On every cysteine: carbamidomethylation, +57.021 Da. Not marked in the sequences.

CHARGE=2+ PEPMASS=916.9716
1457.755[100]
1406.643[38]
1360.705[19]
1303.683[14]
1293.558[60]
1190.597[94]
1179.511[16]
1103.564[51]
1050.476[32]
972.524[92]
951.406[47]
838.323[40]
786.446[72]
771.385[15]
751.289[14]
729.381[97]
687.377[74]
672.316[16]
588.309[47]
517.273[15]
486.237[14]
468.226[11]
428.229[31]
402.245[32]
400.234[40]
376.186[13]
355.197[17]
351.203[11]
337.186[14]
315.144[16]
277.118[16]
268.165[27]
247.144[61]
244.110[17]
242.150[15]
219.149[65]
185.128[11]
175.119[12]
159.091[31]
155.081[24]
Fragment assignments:
155.08: int(PG)
159.09: immonium W
175.12: y1+
219.15: a2+
247.14: b2+
268.17: int(PGL)
277.12: int(FE)
355.20: int(PGLS)
376.19: b3+
402.25: y3+
486.24: int(PGLSM)
517.27: y4+
588.31: y5+
672.32: int(PGLSMW)
687.38: y6+
729.38: y13++
786.45: y7+
972.52: y8+
1103.56: y9+
1190.60: y10+
1303.68: y11+
1360.71: y12+
1457.76: y13+
Interpretation: VFEPGLSMWVVADNIR (prob. 99%)
Formula: C84H129N21O23S; Precursor mass error: -0.2 ppm; Matched intensity: 70%; Bond coverage: 13 of 15
Apparently also in the isolation window: IAGWINEVLSNMDDEK (2+, m/z 917.44): b2+ 185.13, b3+ 242.15, b4+ 428.23, y6+ 751.29, y7+ 838.32, y8+ 951.41, y9+ 1050.48, y10+ 1179.51, y11+ 1293.56, y12+ 1406.64

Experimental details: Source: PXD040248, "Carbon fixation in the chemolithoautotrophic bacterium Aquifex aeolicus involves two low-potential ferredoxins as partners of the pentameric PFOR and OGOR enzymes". The specimen is from Aquifex aeolicus. Conditions of this sample: strain: VF5; material: cells; medium: SME mineral medium with thiosulfate under H2/CO2; time: late exponential phase; extract: total protein extract (5% SDS), S-Trap digestion. Enzymatic digestion was performed using trypsin. The mass spectrometer used was Q Exactive, with HCD as the fragmentation method.